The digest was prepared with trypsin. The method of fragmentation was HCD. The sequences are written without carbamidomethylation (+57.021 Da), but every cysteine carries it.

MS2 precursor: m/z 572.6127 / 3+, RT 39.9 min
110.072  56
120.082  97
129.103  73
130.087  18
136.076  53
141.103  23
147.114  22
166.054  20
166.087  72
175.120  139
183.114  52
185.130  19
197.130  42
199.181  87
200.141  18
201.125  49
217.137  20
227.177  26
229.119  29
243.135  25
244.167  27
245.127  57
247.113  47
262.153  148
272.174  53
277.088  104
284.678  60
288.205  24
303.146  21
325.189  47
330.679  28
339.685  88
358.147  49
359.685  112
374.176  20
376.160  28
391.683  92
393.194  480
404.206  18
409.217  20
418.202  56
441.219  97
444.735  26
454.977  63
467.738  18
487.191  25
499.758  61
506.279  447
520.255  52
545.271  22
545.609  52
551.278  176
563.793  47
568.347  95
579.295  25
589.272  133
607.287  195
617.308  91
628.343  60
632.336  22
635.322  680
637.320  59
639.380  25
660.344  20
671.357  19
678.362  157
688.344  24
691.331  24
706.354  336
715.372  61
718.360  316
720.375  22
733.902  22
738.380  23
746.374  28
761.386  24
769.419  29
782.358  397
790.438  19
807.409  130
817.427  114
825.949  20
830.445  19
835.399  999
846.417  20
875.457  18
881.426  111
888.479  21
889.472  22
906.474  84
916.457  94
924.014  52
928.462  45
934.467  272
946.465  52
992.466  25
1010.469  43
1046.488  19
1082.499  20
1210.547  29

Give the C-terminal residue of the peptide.
Arginine, symbol R.

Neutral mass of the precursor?
That works out to 1714.816 Da: (m/z − 1.00728) × 3.

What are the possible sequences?
YREASVEVM[Oxidation]EIMSR [very high]

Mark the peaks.
136.08 imm. Y
175.12 y1
201.13 int VE-28
229.12 int VE
243.14 int EI
245.13 y2-17
247.11 int VM[Oxidation]
262.15 y2
277.09 int M[Oxidation]E
303.15 b2-17
359.69 y6-64^2
374.18 int EIM
391.68 y6^2
393.19 y3
409.22 y7-64^2
418.20 b7^2
441.22 y7^2
467.74 b8^2
506.28 y4
520.26 b4
551.28 prec-64^3
579.30 a5
589.27 b5-18
607.29 b5
617.31 y5-18
635.32 y5
678.36 a6
688.34 b6-18
706.35 b6
718.36 y6-64
782.36 y6
807.41 a7
817.43 y7-64
835.40 b7
881.43 y7
906.47 a8
916.46 b8-18
934.47 b8
992.47 y8-18
1010.47 y8
1210.55 b10

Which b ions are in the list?
b4, b5, b6, b7, b8 and b10.